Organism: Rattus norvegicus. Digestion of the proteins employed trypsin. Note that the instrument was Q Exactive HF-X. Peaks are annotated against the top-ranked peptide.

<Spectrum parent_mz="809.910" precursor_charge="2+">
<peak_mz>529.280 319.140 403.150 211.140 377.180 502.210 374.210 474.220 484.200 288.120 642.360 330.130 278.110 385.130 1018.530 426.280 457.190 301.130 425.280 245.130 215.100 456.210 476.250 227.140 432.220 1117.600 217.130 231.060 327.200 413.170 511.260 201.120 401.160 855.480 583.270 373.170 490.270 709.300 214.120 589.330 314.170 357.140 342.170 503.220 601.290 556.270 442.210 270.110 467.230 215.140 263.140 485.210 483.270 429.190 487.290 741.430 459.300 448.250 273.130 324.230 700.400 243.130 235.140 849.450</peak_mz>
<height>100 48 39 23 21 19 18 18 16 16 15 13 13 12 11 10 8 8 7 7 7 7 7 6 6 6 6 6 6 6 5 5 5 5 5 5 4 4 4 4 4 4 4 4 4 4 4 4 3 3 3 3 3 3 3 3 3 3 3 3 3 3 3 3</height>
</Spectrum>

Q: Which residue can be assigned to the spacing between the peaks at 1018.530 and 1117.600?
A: A difference of 99.070 is observed; it matches valine (V), residue mass 99.068.

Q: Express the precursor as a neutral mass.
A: It is 1617.805 Da, since (m/z − 1.00728) × 2 gives that value.

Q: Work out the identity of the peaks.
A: 319.140 [y(2)], 432.220 [y(3)], 529.280 [y(4)], 642.360 [y(5)], 741.430 [y(6)], 855.480 [y(7)], 1018.530 [y(8)], 1117.600 [y(9)], 288.120 [b(3)], 403.150 [b(4)], 502.210 [b(5)], 601.290 [b(6)], 301.130 [y(2)-H2O], 270.110 [b(3)-H2O], 385.130 [b(4)-H2O], 484.200 [b(5)-H2O], 583.270 [b(6)-H2O], 474.220 [a(5)], 214.120 [internal-NV], 231.060 [internal-DD], 263.140 [internal-VY], 314.170 [internal-DVV], 324.230 [internal-LPL], 327.200 [internal-NVL], 330.130 [internal-DDV], 374.210 [internal-PLY], 377.180 [internal-VYN], 476.250 [internal-VVYN], 487.290 [internal-LPLY], 490.270 [internal-YNVL]

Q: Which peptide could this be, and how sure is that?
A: TADDVVYNVLPLYH
Assignment confidence: near certain, 99%

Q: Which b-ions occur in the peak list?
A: b3, b4, b5 and b6.

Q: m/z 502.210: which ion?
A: The ion b(5) accounts for m/z 502.210: the first 5 residues (TADDV), charge 1+.

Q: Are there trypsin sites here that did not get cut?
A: No missed sites.